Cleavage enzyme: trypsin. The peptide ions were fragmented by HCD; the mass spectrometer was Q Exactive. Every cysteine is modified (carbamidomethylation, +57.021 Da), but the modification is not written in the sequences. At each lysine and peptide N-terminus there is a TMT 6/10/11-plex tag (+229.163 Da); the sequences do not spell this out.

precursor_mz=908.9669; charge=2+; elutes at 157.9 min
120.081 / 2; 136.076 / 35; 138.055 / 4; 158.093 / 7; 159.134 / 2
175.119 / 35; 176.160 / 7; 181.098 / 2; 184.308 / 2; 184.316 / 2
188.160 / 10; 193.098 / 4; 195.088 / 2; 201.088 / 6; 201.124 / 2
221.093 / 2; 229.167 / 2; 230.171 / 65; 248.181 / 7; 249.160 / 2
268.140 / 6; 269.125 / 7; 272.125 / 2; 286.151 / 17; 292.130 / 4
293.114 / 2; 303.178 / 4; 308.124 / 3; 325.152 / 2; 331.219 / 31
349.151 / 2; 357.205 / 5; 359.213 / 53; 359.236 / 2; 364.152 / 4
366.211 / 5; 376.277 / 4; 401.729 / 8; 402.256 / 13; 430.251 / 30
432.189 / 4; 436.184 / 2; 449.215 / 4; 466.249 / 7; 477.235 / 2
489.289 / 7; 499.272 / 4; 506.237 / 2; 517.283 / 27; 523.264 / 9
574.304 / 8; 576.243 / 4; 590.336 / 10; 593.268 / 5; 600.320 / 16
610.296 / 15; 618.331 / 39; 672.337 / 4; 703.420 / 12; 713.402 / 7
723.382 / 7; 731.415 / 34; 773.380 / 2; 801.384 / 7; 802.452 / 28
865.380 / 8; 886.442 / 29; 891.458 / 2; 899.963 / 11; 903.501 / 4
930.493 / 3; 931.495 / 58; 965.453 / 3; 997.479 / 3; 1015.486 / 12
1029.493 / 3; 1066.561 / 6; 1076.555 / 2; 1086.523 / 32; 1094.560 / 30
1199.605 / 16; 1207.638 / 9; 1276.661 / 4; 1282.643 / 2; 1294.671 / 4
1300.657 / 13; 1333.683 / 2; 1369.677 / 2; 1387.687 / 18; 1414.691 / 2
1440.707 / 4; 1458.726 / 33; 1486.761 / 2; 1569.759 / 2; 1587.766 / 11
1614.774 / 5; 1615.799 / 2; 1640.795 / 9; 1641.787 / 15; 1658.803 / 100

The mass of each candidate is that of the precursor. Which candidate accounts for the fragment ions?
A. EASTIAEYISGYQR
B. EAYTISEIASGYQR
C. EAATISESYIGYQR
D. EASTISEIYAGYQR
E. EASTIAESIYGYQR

A: EASTIAEYISGYQR.

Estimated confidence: secure
Annotated peaks: 175.119 y1, 303.178 y2, 523.264 y4, 610.296 y5, 723.382 y6, 886.442 y7, 1015.486 y8, 1086.523 y9, 1199.605 y10, 1300.657 y11, 1387.687 y12, 1458.726 y13, 359.213 b1, 430.251 b2, 517.283 b3, 618.331 b4, 731.415 b5, 802.452 b6, 931.495 b7, 1094.560 b8, 1207.638 b9, 1294.671 b10, 158.093 y1-NH3, 286.151 y2-NH3, 449.215 y3-NH3, 506.237 y4-NH3, 593.268 y5-NH3, 997.479 y8-H2O, 1282.643 y11-H2O, 1369.677 y12-H2O, 1440.707 y13-H2O, 499.272 b3-H2O, 600.320 b4-H2O, 713.402 b5-H2O, 1076.555 b8-H2O, 1276.661 b10-H2O, 1333.683 b11-H2O, 331.219 a1, 402.256 a2, 489.289 a3, 590.336 a4, 703.420 a5, 903.501 a7, 1066.561 a8, 899.963 parent-H2O²⁺, 193.098 GY-CO internal, 201.088 AE internal, 201.124 IS internal, 221.093 GY internal, 292.130 YQ internal, 293.114 EY internal, 308.124 SGY internal, 349.151 GYQ internal, 364.152 AEY internal, 436.184 SGYQ internal, 477.235 IAEY internal, 136.076 imm Y, 230.171 tag ion